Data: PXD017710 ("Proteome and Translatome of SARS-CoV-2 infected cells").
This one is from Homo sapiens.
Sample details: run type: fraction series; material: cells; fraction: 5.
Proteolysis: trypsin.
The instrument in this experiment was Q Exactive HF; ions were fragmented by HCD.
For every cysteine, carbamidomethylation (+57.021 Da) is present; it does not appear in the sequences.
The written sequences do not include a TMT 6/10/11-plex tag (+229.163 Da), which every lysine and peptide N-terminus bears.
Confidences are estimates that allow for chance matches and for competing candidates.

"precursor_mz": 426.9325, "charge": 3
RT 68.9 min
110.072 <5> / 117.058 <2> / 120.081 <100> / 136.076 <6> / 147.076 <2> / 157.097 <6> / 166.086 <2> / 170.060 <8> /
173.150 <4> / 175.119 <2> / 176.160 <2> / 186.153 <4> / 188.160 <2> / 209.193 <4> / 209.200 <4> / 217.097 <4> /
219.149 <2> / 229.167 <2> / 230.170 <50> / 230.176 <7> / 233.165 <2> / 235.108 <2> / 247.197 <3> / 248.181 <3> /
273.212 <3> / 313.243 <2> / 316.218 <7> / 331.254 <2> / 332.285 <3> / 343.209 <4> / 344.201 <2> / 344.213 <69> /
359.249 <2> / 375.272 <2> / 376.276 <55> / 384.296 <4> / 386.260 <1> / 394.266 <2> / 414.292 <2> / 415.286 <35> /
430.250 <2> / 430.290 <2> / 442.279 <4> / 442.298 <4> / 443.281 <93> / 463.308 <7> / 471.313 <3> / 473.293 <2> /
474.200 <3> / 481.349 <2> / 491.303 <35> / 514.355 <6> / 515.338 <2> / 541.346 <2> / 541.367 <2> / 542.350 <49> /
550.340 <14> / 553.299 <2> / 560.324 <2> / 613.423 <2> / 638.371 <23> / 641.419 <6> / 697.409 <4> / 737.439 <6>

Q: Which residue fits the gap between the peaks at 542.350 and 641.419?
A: Taking the difference yields 99.069, in agreement with valine (V), residue mass 99.068.

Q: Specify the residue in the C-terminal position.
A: K, lysine.

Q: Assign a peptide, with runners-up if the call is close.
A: NVVVFDK (confidence 99%)

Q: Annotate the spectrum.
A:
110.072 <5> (unassigned) / 117.058 <2> (unassigned) / 120.081 <100> (F immonium) / 136.076 <6> (unassigned) / 147.076 <2> (unassigned) / 157.097 <6> (unassigned) / 166.086 <2> (unassigned) / 170.060 <8> (unassigned) /
173.150 <4> (unassigned) / 175.119 <2> (unassigned) / 176.160 <2> (unassigned) / 186.153 <4> (unassigned) / 188.160 <2> (unassigned) / 209.193 <4> (unassigned) / 209.200 <4> (unassigned) / 217.097 <4> (unassigned) /
219.149 <2> (unassigned) / 229.167 <2> (unassigned) / 230.170 <50> (whole tag) / 230.176 <7> (unassigned) / 233.165 <2> (unassigned) / 235.108 <2> (unassigned) / 247.197 <3> (unassigned) / 248.181 <3> (unassigned) /
273.212 <3> (unassigned) / 313.243 <2> (unassigned) / 316.218 <7> (a1) / 331.254 <2> (unassigned) / 332.285 <3> (unassigned) / 343.209 <4> (unassigned) / 344.201 <2> (unassigned) / 344.213 <69> (b1) /
359.249 <2> (y1-17) / 375.272 <2> (unassigned) / 376.276 <55> (y1) / 384.296 <4> (unassigned) / 386.260 <1> (unassigned) / 394.266 <2> (unassigned) / 414.292 <2> (unassigned) / 415.286 <35> (a2) /
430.250 <2> (unassigned) / 430.290 <2> (unassigned) / 442.279 <4> (unassigned) / 442.298 <4> (unassigned) / 443.281 <93> (b2) / 463.308 <7> (unassigned) / 471.313 <3> (unassigned) / 473.293 <2> (y2-18) /
474.200 <3> (unassigned) / 481.349 <2> (unassigned) / 491.303 <35> (y2) / 514.355 <6> (a3) / 515.338 <2> (unassigned) / 541.346 <2> (unassigned) / 541.367 <2> (unassigned) / 542.350 <49> (b3) /
550.340 <14> (unassigned) / 553.299 <2> (unassigned) / 560.324 <2> (unassigned) / 613.423 <2> (a4) / 638.371 <23> (y3) / 641.419 <6> (b4) / 697.409 <4> (unassigned) / 737.439 <6> (y4)

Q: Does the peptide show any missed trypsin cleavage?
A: No missed sites.

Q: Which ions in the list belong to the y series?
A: y1, y2, y3 and y4.

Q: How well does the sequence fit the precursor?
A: Calculated m/z 426.9322 implies an error of +0.6 ppm.